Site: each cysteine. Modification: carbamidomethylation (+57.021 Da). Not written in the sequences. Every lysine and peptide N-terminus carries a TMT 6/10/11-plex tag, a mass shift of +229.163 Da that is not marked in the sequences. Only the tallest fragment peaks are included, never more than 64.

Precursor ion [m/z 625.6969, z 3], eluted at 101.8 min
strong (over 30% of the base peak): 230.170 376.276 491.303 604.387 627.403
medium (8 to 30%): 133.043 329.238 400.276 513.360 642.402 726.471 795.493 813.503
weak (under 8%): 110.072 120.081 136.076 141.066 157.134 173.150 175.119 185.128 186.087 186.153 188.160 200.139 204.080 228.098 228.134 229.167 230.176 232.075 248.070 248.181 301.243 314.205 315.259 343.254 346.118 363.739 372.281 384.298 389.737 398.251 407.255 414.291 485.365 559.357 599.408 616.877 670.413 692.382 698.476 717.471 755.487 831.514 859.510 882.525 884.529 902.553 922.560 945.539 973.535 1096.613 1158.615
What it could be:
  VALNVSCANLLDK | near certain
Mass error: -0.7 ppm | Measured neutral mass: 1874.069 Da | Order taken from the database: none
Fragment matches: 627.403 [b(4)], 230.170 [whole tag], 376.276 [y(1)], 491.303 [y(2)], 604.387 [y(3)], 513.360 [b(3)], 400.276 [b(2)], 726.471 [b(5)], 133.043 [immonium C(cam)], 795.493 [b(6)-H2O], 329.238 [b(1)], 813.503 [b(6)], 717.471 [y(4)], 599.408 [a(4)], 698.476 [a(5)], 248.070 [int. SC], 346.118 [int. CAN], 301.243 [a(1)], 831.514 [y(5)], 200.139 [int. LN-CO], 186.087 [int. AN], 228.134 [int. LN], 204.080 [int. CA-CO], 185.128 [int. AL], 232.075 [int. CA], 973.535 [b(7)], 902.553 [y(6)], 485.365 [a(3)], 157.134 [int. AL-CO], 945.539 [a(7)], 1158.615 [b(9)], 372.281 [a(2)], 407.255 [y(5)-H2O^2]

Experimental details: Organism: Homo sapiens. Sample conditions: run type: fraction series; material: cells; fraction: 6. The sample was digested using trypsin. Instrument: Q Exactive HF; fragmentation: HCD.